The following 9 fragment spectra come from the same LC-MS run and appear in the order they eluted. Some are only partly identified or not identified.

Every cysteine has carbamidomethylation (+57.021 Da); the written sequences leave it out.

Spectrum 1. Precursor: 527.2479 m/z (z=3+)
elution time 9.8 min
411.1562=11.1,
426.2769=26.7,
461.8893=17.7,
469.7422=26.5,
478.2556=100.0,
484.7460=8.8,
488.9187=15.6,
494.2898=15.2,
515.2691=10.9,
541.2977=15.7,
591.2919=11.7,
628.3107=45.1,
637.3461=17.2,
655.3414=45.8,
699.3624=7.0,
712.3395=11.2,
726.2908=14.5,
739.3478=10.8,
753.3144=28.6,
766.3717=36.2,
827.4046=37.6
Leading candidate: GIVRSPCGSPTGS(ph)PK, probability 0.35 or GIVRSPCGS(ph)PTGSPK, probability 0.15 or GIVRSPCGSPT(ph)GSPK, probability 0.10
Annotated peaks (top candidate):
y(3): 411.1562
b(4): 426.2769
y(7)-H3PO4: 655.3414
y(7): 753.3144
b(8): 827.4046

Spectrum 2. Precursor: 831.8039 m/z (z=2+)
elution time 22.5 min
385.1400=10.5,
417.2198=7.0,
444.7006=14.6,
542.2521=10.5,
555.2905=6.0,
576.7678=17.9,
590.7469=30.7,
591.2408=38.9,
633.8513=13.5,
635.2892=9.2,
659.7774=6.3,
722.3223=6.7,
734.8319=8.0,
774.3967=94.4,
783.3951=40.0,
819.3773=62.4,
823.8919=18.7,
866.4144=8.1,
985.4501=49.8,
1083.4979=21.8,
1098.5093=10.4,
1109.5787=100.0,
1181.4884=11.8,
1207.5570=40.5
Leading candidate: NSNS(ph)PPS(ph)PSSMNQR, probability 0.90 or NS(ph)NSPPS(ph)PSSMNQR, probability 0.05
Modified residues: phosphorylation on S4 and phosphorylation on S7
Source protein: Interferon regulatory factor 2-binding protein 2 (IRF2BP2, Q7Z5L9)
Stretches of unproven order: N1-S4, P5-S7, S10-M11, N12-R14
Annotated peaks (top candidate):
b(4)-H3PO4: 385.1400
y(3): 417.2198
y(8)-H3PO4^2: 444.7006
y(10)^2: 590.7469
y(5): 635.2892
y(6): 722.3223
y(7): 819.3773
y(9)-H3PO4: 985.4501

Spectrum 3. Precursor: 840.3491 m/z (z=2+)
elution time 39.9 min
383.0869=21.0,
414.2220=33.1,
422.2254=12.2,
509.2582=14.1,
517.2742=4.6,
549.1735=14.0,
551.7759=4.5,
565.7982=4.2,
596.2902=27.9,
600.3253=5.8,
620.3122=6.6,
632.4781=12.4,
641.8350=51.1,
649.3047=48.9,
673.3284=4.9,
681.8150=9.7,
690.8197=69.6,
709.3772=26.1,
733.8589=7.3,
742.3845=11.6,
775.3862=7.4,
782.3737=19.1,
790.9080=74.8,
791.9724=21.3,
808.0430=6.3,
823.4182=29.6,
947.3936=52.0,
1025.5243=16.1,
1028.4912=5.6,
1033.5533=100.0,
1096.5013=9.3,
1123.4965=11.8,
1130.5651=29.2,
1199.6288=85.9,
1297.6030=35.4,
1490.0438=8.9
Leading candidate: SNT(ph)PS(ph)PLNLSSTSSK, probability 0.80 or S(ph)NTPS(ph)PLNLSSTSSK, probability 0.20
Source protein: Zinc finger E-box-binding homeobox 2 (ZEB2, O60315)
Annotated peaks (top candidate):
y(4): 422.2254
y(5): 509.2582
b(5)-H3PO4: 549.1735
y(6): 596.2902
y(12)^2: 649.3047
y(13)-H3PO4^2: 690.8197
y(7): 709.3772
y(8): 823.4182
y(10): 1033.5533
y(12)-H3PO4: 1199.6288
y(12): 1297.6030

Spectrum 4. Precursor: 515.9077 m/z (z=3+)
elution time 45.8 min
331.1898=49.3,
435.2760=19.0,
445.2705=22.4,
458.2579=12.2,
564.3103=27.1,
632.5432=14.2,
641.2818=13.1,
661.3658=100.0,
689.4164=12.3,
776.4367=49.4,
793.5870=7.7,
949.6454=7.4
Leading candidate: SEPHS(ph)PGIPEIFR, probability 0.75 or S(ph)EPHSPGIPEIFR, probability 0.10
Source protein: Zinc finger protein 280C (ZNF280C, Q8ND82)
Annotated peaks (top candidate):
y(5)^2: 331.1898
y(3): 435.2760
y(4): 564.3103
y(5): 661.3658

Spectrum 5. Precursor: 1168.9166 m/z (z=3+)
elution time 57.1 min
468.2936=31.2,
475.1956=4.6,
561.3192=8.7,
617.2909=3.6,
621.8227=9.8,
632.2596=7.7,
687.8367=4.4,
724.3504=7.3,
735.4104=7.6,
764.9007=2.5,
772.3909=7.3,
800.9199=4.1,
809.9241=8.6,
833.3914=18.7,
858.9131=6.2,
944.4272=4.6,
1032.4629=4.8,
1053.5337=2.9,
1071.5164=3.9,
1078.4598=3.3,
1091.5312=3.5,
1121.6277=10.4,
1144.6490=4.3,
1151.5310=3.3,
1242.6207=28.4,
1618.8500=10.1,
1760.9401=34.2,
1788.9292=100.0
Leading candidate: GSVPSPSPRPQALDATQVPS(ph)PLPLAQPST(ph)PPVR, probability 0.45 or GSVPSPSPRPQALDATQVPS(ph)PLPLAQPS(ph)TPPVR, probability 0.15
Annotated peaks (top candidate):
y(4): 468.2936
internal-PS(ph)PL: 475.1956
y(11)^2: 621.8227
y(7)-H3PO4: 735.4104
b(16)-H2O^2: 772.3909
y(15)-H3PO4^2: 809.9241
y(7): 833.3914
y(15)^2: 858.9131
y(8)-NH3: 944.4272
y(11)-H3PO4: 1144.6490
y(11): 1242.6207
y(15)-H3PO4: 1618.8500
a(18): 1760.9401
b(18): 1788.9292

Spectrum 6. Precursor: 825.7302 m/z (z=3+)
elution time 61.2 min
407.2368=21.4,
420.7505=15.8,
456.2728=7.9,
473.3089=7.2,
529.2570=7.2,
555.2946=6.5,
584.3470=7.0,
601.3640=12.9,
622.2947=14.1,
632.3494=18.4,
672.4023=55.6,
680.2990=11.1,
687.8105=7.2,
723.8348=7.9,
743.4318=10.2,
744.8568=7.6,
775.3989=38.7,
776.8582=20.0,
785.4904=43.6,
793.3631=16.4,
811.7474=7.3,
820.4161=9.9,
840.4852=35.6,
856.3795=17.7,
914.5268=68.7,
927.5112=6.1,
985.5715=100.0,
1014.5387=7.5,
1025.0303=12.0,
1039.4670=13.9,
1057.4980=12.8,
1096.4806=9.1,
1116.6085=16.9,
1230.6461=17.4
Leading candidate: VHGLPTTS(ph)PSGMNMAELAQQVVK, probability 0.65 or VHGLPTT(ph)SPSGMNMAELAQQVVK, probability 0.10 or VHGLPT(ph)TSPSGMNMAELAQQVVK, probability 0.10
Source protein: Transcription factor EB (TFEB, P19484)
Annotated peaks (top candidate):
b(4): 407.2368
y(4)-NH3: 456.2728
y(4): 473.3089
y(5)-NH3: 584.3470
y(5): 601.3640
y(6): 672.4023
b(13)^2: 680.2990
y(14)-NH3^2: 744.8568
b(8)-H3PO4: 775.3989
y(7): 785.4904
y(8): 914.5268
y(9): 985.5715
b(10)-H2O: 1039.4670
b(11)-H2O: 1096.4806
y(10): 1116.6085
y(11): 1230.6461

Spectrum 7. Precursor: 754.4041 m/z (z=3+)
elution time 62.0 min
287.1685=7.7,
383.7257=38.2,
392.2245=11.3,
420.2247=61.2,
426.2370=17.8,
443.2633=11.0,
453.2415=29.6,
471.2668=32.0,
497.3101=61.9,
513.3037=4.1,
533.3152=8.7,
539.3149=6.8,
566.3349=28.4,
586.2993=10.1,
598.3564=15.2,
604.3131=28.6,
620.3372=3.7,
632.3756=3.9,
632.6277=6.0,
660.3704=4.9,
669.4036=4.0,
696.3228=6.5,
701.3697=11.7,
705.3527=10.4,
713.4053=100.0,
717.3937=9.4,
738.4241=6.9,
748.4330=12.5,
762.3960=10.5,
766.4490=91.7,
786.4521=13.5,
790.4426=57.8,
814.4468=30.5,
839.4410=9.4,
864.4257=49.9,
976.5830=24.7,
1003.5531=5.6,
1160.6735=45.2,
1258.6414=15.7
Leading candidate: AGGTALLPGPPAPSPLPATPLS(ph)AK, probability 0.80 or AGGTALLPGPPAPSPLPAT(ph)PLSAK, probability 0.10
Source protein: Rho guanine nucleotide exchange factor 18 (ARHGEF18, Q6ZSZ5)
Annotated peaks (top candidate):
y(3)-H3PO4: 287.1685
y(8)-H3PO4^2: 383.7257
internal-PGPPA: 420.2247
b(6)-H2O: 453.2415
y(5)-H3PO4: 497.3101
b(7)-H2O: 566.3349
y(6)-H3PO4: 598.3564
y(7)-H3PO4: 669.4036
y(6): 696.3228
y(14)-NH3^2: 705.3527
y(15)-H3PO4^2: 713.4053
b(9): 738.4241
y(15)^2: 762.3960
y(8)-H3PO4: 766.4490
y(17)-H3PO4^2: 790.4426
y(17)^2: 839.4410
y(8): 864.4257
y(10)-H3PO4: 976.5830
b(12): 1003.5531
y(12)-H3PO4: 1160.6735
y(12): 1258.6414

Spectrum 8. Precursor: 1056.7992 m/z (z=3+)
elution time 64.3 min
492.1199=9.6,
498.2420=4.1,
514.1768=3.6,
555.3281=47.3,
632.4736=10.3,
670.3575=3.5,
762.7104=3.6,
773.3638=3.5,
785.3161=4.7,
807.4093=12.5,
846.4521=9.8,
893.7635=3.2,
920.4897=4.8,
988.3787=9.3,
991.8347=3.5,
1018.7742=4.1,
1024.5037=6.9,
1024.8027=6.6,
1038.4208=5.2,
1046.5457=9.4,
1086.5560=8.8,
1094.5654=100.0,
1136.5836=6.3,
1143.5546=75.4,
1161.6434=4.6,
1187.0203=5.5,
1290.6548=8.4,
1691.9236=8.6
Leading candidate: S(ph)CDEPLTPPPHS(ph)PTSMLQLIHDPVSPR, probability 0.25 or SCDEPLT(ph)PPPHS(ph)PTSMLQLIHDPVSPR, probability 0.15 or S(ph)CDEPLTPPPHSPTS(ph)MLQLIHDPVSPR, probability 0.10
Annotated peaks (top candidate):
y(5): 555.3281
y(6): 670.3575
b(7)-H3PO4: 785.3161
y(7): 807.4093
y(8): 920.4897
y(20)-H3PO4^2: 1094.5654
y(20)^2: 1143.5546
y(10): 1161.6434
y(23)-NH3^2: 1290.6548

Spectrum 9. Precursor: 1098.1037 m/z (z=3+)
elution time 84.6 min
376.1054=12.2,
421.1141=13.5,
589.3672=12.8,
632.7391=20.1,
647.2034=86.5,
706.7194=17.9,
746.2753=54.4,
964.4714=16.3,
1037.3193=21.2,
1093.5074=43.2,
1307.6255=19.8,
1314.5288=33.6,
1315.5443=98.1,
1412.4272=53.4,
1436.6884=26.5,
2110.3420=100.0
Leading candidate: HADNS(ph)SDTEMEDMIAEETLEEMDSELLK, probability 0.35 or HADNSS(ph)DTEMEDMIAEETLEEMDSELLK, probability 0.35 or HADNSSDT(ph)EMEDMIAEETLEEMDSELLK, probability 0.15
Source protein: Polyhomeotic-like protein 3 (PHC3, Q8NDX5)
Annotated peaks (top candidate):
y(5): 589.3672
b(12)^2: 706.7194
y(8): 964.4714
b(9): 1037.3193
y(9): 1093.5074
y(11): 1307.6255
b(12): 1412.4272
y(12): 1436.6884

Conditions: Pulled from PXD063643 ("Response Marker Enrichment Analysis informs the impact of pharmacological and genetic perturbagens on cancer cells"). The sample was taken from Homo sapiens. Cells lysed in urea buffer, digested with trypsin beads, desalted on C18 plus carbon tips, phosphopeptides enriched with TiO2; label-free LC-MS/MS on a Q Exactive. Recorded for this sample: strain: MV4-11; material: acute myeloid leukaemia cell line cells; health: acute myeloid leukaemia; treatment: cytarabine; dose: 2 µM; time: 2 h; extract: phosphopeptide enrichment (TiO2). Proteins were proteolysed with trypsin. Spectra were acquired on Q Exactive.